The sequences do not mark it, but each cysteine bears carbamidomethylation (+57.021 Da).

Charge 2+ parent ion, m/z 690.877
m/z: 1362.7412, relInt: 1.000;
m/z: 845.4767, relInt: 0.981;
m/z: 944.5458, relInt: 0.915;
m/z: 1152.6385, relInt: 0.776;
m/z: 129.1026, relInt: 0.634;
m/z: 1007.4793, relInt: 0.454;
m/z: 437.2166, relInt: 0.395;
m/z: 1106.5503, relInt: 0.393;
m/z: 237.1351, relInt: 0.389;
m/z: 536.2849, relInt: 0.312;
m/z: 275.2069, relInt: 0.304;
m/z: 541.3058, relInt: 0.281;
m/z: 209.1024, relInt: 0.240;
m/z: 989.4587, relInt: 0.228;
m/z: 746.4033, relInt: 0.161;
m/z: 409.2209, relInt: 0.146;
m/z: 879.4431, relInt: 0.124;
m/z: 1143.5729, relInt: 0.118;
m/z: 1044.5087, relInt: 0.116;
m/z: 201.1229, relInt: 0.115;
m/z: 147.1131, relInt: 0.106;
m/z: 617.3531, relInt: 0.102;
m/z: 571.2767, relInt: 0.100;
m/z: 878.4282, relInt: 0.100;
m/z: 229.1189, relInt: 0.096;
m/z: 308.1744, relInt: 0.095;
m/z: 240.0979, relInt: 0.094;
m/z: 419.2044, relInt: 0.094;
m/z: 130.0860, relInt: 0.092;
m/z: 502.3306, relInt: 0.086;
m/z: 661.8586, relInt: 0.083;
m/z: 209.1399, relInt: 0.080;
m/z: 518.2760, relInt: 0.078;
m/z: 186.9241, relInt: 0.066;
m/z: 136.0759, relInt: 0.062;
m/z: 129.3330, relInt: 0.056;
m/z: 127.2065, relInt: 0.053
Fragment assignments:
129.1026: y_1-18
130.0860: y_1-17
147.1131: y_1
201.1229: a_2
209.1024: AH internal
209.1399: HV-28 internal
229.1189: b_2
237.1351: HV internal
275.2069: y_2
308.1744: VAH internal
409.2209: a_4
419.2044: b_4-18
437.2166: b_4
502.3306: y_4
518.2760: b_5-18
536.2849: b_5
541.3058: y_9(2+)
617.3531: y_5
746.4033: y_6
845.4767: y_7
944.5458: y_8
989.4587: b_9-18
1007.4793: b_9
1106.5503: b_10
1152.6385: y_10
Top candidate: EVAHVVEDQVKK (secure)
Chemical formula: C60H101N17O20; Explained intensity: 79%; Cleavages seen: 10 of 11; Measured neutral mass: 1379.739 Da; Cleavage: one end was not made by the enzyme

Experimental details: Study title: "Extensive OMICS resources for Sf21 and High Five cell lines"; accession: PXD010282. Species in the dataset: Spodoptera frugiperda and Trichoplusia ni. Recorded for this sample: strain: High Five; material: cells; extract: tryptic peptides, high pH reversed-phase prefractionated; method: MaxQuant Andromeda peak list, HCD FTMS. Proteins were proteolysed with trypsin. Multiply charged fragments may be listed at their singly charged m/z, since the data were charge-deconvoluted.